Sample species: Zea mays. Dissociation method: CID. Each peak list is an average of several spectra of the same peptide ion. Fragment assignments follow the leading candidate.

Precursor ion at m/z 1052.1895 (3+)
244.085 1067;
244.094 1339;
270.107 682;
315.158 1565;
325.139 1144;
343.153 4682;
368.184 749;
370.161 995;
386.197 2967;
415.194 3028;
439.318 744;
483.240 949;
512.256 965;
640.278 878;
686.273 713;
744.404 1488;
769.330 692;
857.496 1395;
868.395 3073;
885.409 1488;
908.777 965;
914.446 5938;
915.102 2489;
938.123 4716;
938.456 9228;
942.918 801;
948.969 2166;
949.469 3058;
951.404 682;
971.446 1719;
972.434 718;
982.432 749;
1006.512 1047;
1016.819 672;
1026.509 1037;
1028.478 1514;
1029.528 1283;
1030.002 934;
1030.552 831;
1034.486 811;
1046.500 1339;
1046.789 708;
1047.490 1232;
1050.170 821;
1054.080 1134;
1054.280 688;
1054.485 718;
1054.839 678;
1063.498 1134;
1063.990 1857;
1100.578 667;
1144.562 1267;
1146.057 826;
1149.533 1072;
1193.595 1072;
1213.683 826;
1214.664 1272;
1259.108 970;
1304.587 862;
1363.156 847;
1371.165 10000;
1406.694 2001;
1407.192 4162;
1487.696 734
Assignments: 744.404 y7 | 857.496 y8 +L | 1029.528 y10 +GD | 1100.578 y11 +A | 1213.683 y12 +L | 948.969 y19 2+ | 1193.595 y23 2+ | 1371.165 y26 2+ +PEE | 1406.694 y27 2+ +A | 244.094 b3 +DAG | 343.153 b4 +V | 640.278 b7 +APE | 769.330 b8 +E | 868.395 b9 +V | 982.432 b10 +N | 971.446 b19 2+ | 1063.498 b21 2+ +LA | 1149.533 b23 2+ +GD | 325.139 b4-H2O | 1054.485 b21-H2O 2+ | 315.158 a4 | 1046.500 p-NH3 3+ | 244.085 int AGD | 949.469 y19 2+ isotope | 1063.990 b21 2+ isotope | 1407.192 y27 2+ isotope
Candidate peptides: {"DAGVAPEEVNYIN[Deamidated]AHATSTLAGDLAEVNAIK": "85%", "anything else": "15%"}
Calculated mass: 3153.5466 Da
Share of listed intensity explained: 47%
Residues whose order the peaks leave open: D1-G3, P6-E7, Y11-I12, N13-T19, G22-D23, A25-K31